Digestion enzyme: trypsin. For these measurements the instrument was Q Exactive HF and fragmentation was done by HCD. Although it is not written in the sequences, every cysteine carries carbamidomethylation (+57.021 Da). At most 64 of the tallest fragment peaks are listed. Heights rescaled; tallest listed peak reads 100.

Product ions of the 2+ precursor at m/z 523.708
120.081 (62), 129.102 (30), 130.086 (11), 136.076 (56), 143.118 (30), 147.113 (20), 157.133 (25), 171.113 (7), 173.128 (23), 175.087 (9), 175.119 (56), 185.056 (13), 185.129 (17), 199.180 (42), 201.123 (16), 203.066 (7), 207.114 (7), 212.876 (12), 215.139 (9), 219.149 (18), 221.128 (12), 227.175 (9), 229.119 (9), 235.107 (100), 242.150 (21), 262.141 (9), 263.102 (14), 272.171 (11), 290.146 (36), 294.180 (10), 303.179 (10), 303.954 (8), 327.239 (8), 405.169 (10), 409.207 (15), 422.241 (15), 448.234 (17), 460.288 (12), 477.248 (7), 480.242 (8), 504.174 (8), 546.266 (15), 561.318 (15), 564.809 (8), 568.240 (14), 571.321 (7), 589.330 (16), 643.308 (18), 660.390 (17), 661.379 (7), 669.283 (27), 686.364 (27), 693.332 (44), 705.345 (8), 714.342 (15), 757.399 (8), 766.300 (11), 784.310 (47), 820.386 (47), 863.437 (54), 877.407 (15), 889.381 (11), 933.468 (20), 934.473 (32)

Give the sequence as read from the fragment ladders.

The neutral mass of the precursor (m/z 523.708, 2+) is 1045.401 Da.

Start at 19.018 (water plus a proton) and follow the y series from the C-terminus:
y1 175.119: +156.101 = R
y2 290.146: +115.027 = D
y3 405.169: +115.023 = D
y4 568.240: +163.071 = Y
y5 669.283: +101.043 = T
y6 784.310: +115.027 = D
Subtract the last y ion from the whole peptide (MH+): 262.10 = maybe D + F, or M + M; order not shown

So far the sequence reads [262.10 Da]DTYDDR, with masses in place of the unread parts.

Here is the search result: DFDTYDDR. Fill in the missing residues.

DF weighs 262.095, for the gap of 262.10.
Whole peptide: calculated 1045.399 Da, measured 1045.401.

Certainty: 0.99
Peak labels: y1 = 175.119, y2 = 290.146, y3 = 405.169, y4 = 568.240, y5 = 669.283, y6 = 784.310, b2 = 263.102, y6-18 = 766.300, a2 = 235.107, immonium F = 120.081, immonium Y = 136.076